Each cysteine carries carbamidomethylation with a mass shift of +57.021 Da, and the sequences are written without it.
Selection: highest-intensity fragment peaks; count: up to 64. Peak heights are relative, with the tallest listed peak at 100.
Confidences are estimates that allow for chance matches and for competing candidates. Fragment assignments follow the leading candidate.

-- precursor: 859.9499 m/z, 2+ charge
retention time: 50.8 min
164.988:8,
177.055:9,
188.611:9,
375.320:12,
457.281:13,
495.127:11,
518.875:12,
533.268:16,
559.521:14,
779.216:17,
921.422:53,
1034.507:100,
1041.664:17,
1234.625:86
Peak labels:
533.268	y5
921.422	y9
1034.507	y10
1234.625	y12
Top candidate: LSNGITVLTESASSPSR, 90%
Modified residues: none
Error: +0.4 ppm
Explained intensity: 68%
Protein: Peptidase M16 C-terminal domain-containing protein (GSPATT00012178001, A0D0Q9)

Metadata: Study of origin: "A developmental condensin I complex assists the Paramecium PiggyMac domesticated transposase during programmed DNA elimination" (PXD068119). Material from Paramecium tetraurelia was analysed. The enzyme used for digestion was trypsin. Spectra were acquired on timsTOF Pro 2.